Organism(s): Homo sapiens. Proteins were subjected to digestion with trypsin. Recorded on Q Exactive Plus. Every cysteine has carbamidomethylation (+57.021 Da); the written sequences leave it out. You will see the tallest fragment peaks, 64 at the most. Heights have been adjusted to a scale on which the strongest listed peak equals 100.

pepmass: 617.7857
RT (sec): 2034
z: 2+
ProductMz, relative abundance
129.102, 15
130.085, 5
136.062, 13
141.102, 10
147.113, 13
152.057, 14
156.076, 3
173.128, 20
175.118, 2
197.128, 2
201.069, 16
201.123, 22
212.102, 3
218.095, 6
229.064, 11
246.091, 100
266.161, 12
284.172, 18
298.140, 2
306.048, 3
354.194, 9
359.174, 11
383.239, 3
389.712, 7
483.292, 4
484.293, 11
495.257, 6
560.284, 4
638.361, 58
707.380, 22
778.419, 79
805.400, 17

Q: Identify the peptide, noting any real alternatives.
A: MNIAS[+79.9663]PGTVHK
Certainty: confident
Lower-ranked matches: -

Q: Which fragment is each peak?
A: y1 at 147.113; y2 at 284.172; y3 at 383.239; y6 at 638.361; b2 at 246.091; b3 at 359.174; y1-H2O at 129.102; y1-NH3 at 130.085; y2-H2O at 266.161; y7-H3PO4 at 707.380; y7-H3PO4(2+) at 354.194; y8-H3PO4 at 778.419; y8-H3PO4(2+) at 389.712; b2-NH3 at 229.064; a2 at 218.095; internal TV-CO at 173.128; internal TV at 201.123

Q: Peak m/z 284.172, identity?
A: m/z 284.172, ion y2, the last 2 residues (HK), charge 1+.

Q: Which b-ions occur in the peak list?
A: b2 and b3.